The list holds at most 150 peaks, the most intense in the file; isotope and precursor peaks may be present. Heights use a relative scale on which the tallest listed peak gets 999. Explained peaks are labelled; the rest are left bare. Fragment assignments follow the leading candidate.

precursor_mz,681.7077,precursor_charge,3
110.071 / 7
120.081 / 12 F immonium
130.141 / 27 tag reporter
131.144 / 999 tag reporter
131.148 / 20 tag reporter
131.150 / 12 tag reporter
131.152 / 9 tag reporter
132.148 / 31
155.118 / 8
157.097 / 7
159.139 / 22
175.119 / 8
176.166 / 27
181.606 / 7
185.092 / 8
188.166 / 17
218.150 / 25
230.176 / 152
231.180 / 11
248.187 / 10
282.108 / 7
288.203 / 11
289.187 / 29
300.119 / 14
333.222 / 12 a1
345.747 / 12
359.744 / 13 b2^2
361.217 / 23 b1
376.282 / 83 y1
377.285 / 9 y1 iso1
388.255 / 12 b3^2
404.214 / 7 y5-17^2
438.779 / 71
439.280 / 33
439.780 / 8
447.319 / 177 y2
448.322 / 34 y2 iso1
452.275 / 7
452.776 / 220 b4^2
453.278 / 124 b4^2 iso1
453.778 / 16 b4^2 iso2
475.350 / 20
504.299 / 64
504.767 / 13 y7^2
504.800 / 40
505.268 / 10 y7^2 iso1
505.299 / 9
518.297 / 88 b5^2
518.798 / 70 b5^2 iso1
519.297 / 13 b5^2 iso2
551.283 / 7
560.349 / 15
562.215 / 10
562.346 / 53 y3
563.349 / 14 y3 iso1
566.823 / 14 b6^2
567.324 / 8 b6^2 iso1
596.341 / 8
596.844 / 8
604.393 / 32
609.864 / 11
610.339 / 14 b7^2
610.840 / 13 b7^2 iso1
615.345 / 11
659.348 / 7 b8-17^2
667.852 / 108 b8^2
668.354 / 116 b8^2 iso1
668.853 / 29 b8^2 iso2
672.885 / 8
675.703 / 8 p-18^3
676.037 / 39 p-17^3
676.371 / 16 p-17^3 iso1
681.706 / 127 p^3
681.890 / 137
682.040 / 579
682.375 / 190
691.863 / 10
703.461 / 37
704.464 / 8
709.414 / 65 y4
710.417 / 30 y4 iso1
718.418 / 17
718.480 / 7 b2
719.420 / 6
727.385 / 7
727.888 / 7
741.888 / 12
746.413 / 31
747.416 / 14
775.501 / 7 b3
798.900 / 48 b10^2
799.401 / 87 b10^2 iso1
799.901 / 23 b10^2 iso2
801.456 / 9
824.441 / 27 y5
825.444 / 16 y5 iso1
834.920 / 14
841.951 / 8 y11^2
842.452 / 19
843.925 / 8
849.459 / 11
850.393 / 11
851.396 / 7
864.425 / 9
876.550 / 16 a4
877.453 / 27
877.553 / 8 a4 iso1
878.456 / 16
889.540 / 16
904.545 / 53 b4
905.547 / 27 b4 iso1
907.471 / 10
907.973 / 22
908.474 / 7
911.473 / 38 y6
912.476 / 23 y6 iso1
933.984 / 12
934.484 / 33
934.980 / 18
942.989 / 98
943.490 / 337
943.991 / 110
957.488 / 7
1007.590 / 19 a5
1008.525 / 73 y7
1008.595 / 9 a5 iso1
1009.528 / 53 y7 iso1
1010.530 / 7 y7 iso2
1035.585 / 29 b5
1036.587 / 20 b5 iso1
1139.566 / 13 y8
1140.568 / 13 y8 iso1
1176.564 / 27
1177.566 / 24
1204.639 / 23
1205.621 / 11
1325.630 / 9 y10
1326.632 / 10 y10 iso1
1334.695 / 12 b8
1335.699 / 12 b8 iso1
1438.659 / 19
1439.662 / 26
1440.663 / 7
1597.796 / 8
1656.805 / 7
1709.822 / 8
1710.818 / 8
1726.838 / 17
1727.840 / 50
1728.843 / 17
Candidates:
#1 [TMT6plex]-MK[TMT6plex]GEMPSDFDAK[TMT6plex] | very high
PTMs: a TMT 6/10/11-plex tag on the N-terminus, a TMT 6/10/11-plex tag on K2 and a TMT 6/10/11-plex tag on K12; Chemical formula: C81[13C]12H150N17[15N]3O26S2; Intensity explained: 54%; Backbone bonds with an ion: 11 of 11; Protein's organism: Escherichia coli; Observed mass: 2042.101 Da; Order not shown by the fragments: none

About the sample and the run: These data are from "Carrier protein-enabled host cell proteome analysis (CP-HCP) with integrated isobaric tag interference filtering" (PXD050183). The sample originates from Escherichia coli. The study tests how a high-abundance recombinant protein (BSA) interferes with quantification of E. coli host cell proteins in TMT-multiplexed carrier-proteome experiments. It compares MS2 and MS3 (SPS with real-time search) acquisition methods and introduces an interference detection channel to flag co-isolation and co-fragmentation. Experimental condition: strain: DH5-alpha; material: cell lysate digest; medium: LB broth. Protein digestion was performed with trypsin. Fragmentation by HCD; spectra measured on Orbitrap Fusion.